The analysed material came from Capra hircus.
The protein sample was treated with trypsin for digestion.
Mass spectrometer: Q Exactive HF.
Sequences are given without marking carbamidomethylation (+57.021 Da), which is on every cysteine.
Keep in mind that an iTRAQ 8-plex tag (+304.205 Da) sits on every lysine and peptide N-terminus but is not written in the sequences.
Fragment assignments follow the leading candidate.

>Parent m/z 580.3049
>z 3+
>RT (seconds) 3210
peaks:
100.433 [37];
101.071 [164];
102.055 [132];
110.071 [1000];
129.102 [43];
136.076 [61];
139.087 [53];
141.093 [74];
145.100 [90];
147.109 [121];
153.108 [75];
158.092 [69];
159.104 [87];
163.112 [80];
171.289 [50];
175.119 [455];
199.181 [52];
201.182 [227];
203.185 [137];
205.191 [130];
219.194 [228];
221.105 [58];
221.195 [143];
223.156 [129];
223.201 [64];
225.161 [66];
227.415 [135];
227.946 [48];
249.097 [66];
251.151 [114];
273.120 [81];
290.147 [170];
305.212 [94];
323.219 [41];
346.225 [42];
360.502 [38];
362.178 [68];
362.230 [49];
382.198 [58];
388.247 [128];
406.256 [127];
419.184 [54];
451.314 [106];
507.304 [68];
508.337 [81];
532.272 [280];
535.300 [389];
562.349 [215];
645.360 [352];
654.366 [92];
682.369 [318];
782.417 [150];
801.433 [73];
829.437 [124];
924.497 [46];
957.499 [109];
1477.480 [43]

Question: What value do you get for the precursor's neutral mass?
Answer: Multiplying (m/z − 1.00728) by 3 gives a neutral mass of 1737.893 Da.

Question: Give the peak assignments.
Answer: {"175.119": "y1 +R", "290.147": "y2 +D", "419.184": "y3 +E", "532.272": "y4 +I", "645.360": "y5 +L", "782.417": "y6 +H", "406.256": "b1 +T", "535.300": "b2 +E", "682.369": "b3 +F", "829.437": "b4 +F", "957.499": "b5 +Q", "158.092": "y1-17", "273.120": "y2-17", "507.304": "a2", "654.366": "a3", "223.156": "internal-HL-28", "251.151": "internal-HL", "101.071": "Q immonium", "102.055": "E immonium", "110.071": "H immonium", "305.212": "intact tag"}

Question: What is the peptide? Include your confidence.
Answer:
#1 TEFFQHLIEDR: 99%

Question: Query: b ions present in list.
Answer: b1, b2, b3, b4 and b5.

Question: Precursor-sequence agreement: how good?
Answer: The calculated m/z comes out at 580.3070, for an error of -3.7 ppm.

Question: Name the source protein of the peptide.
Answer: SEC24 homolog B, COPII coat complex component (SEC24B, A0A452F4C0), residues 1231 to 1241; the same sequence is also encoded elsewhere (other genes: 5).

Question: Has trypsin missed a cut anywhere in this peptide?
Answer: No missed cleavages.